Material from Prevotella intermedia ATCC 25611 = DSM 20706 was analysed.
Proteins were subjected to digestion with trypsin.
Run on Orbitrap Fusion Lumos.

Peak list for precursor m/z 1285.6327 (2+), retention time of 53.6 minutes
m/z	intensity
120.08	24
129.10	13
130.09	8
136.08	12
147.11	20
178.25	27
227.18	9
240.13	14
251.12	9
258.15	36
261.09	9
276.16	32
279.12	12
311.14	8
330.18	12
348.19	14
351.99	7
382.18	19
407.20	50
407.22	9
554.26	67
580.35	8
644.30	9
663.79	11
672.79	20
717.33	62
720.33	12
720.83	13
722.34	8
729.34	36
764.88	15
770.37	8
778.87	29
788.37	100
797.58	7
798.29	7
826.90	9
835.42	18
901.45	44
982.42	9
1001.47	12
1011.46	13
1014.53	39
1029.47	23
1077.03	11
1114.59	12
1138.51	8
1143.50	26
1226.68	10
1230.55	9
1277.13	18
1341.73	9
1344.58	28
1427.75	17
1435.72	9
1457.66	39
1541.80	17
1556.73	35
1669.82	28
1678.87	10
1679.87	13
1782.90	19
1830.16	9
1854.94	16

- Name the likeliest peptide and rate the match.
  LSFAGADETHNSNLVLIAYFMEK 0.99

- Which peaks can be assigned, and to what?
  - y6, 788.37
- y4, 554.26
- y5, 717.33
- y3, 407.20
- y7, 901.45
- y8, 1014.53
- b14, 1457.66
- b14²⁺, 729.34
- y2-H2O, 258.15
- b15, 1556.73
- y2, 276.16
- b15²⁺, 778.87
- b16, 1669.82
- b13, 1344.58
- b11, 1143.50
- imm F, 120.08
- b10, 1029.47
- b13²⁺, 672.79
- y1, 147.11
- internal-AYF, 382.18
- b17, 1782.90
- precursor-NH3²⁺, 1277.13
- b16²⁺, 835.42
- y13, 1541.80
- y12, 1427.75
- b3, 348.19
- b10-H2O, 1011.46
- b14-NH3²⁺, 720.83
- y14 13C, 1679.87
- y1-H2O, 129.10
- internal-FM, 279.12
- b3-H2O, 330.18
- b14-H2O²⁺, 720.33
- a10, 1001.47
- imm Y, 136.08
- b13-H2O²⁺, 663.79
- y10, 1226.68
- y14, 1678.87
- b12, 1230.55
- internal-FM-CO, 251.12
- internal-ME, 261.09
- b7-H2O, 644.30
- internal-LI, 227.18
- b16-NH3²⁺, 826.90
- internal-YF, 311.14
- y1-NH3, 130.09

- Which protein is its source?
  T9SS C-terminal target domain-containing protein (CUB97_06190, A0A2M8M9F7), residues 575 to 597 (other genes whose proteins hold it: 8).

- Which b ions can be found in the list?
  b3, b10, b11, b12, b13, b14, b15, b16 and b17.

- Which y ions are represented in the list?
  y1, y2, y3, y4, y5, y6, y7, y8, y10, y12, y13 and y14.

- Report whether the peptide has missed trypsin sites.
  There are none.